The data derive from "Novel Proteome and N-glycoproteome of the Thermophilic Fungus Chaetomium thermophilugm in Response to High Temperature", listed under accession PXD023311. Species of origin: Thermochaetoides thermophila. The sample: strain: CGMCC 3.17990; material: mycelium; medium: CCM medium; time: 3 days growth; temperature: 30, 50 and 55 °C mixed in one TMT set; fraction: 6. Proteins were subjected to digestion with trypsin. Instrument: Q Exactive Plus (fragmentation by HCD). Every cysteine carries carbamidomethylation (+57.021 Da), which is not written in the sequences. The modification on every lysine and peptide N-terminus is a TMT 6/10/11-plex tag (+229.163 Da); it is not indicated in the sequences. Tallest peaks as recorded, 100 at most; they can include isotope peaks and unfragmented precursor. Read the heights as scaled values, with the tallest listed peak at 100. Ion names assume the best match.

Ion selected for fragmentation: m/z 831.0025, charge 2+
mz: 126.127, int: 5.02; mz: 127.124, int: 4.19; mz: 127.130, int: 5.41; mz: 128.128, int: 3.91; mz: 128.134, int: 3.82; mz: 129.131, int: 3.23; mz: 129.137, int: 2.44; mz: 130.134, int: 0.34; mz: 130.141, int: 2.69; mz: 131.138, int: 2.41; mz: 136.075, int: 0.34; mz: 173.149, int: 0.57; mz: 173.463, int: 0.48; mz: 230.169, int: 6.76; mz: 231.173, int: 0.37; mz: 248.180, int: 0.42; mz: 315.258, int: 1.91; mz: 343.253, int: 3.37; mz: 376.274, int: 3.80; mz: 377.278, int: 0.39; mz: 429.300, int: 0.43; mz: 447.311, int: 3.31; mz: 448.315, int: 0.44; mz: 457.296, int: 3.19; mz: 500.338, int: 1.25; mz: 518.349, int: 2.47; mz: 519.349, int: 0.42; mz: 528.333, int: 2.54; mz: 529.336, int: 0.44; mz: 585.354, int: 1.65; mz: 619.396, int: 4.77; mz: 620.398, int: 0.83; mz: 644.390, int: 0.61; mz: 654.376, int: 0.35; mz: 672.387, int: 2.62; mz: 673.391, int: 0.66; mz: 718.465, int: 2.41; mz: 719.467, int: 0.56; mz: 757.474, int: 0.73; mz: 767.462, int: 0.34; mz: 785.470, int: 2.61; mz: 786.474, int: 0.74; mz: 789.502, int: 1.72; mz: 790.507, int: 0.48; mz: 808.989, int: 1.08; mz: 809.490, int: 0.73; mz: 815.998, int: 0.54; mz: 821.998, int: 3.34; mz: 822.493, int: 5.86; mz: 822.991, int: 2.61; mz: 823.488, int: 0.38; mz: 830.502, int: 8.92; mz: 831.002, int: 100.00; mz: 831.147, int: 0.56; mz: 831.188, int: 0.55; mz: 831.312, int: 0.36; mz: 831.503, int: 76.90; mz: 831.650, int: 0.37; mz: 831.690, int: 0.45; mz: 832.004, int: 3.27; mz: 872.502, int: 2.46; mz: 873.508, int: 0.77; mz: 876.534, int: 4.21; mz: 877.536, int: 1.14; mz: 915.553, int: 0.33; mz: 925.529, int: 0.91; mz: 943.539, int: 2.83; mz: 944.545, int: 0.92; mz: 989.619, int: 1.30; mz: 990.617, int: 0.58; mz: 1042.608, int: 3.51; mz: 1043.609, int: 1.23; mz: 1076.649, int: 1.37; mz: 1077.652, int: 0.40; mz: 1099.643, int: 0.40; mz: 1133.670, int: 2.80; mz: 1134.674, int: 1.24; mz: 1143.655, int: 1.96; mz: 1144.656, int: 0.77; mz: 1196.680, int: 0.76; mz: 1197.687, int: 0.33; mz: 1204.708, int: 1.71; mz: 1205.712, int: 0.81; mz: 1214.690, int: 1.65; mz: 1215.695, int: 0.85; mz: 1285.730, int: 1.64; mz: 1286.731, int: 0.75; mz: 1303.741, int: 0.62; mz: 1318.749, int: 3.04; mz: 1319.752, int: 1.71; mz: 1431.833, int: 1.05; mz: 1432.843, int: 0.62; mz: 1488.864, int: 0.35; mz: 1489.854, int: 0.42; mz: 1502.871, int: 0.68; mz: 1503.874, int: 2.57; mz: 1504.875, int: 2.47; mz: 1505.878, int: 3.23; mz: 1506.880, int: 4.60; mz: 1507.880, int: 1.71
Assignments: y1 = 376.27, y2 = 447.31, y3 = 518.35, y4 = 619.40, y5 = 718.47, y6 = 789.50, y7 = 876.53, y8 = 989.62, y9 = 1076.65, y10 = 1133.67, y11 = 1204.71, y12 = 1318.75, b1 = 343.25, b2 = 457.30, b3 = 528.33, b4 = 585.35, b5 = 672.39, b6 = 785.47, b7 = 872.50, b8 = 943.54, b9 = 1042.61, b10 = 1143.66, b11 = 1214.69, b12 = 1285.73, b5-H2O = 654.38, b6-H2O = 767.46, b8-H2O = 925.53, b11-H2O = 1196.68, a1 = 315.26, a2 = 429.30, a3 = 500.34, a5 = 644.39, a6 = 757.47, precursor-H2O++ = 822.00, precursor-NH3++ = 822.49, precursor++ = 831.00, whole tag = 230.17, tag reporter = 126.13, tag reporter = 127.12, tag reporter = 127.13, tag reporter = 128.13, tag reporter = 128.13, tag reporter = 129.13, tag reporter = 129.14, tag reporter = 130.13, tag reporter = 130.14, tag reporter = 131.14, whole tag iso1 = 231.17, y1 iso1 = 377.28, y2 iso1 = 448.32, y3 iso1 = 519.35, b3 iso1 = 529.34, y4 iso1 = 620.40, b5 iso1 = 673.39, y5 iso1 = 719.47, b6 iso1 = 786.47, y6 iso1 = 790.51, precursor-NH3++ iso1 = 822.99, precursor-NH3++ iso2 = 823.49, b7 iso1 = 873.51, y7 iso1 = 877.54, b8 iso1 = 944.55, y8 iso1 = 990.62, b9 iso1 = 1043.61, y9 iso1 = 1077.65, y10 iso1 = 1134.67, b10 iso1 = 1144.66, b11-H2O iso1 = 1197.69, y11 iso1 = 1205.71, b11 iso1 = 1215.70, b12 iso1 = 1286.73, y12 iso1 = 1319.75
Candidates, best first:
1. LNAGSLSAVTAAK, very strong
PTMs: only the fixed ones | Chemical formula: C67[13C]8H131N17[15N]2O22 | Error: -1.2 ppm | Share of listed intensity explained: 68% | Source protein: Probable electron transfer flavoprotein subunit alpha (CTHT_0034170, G0S648) | Location: 50-62 | Organism: Chaetomium thermophilum | Observed mass: 1659.990 Da | Order taken from the database: none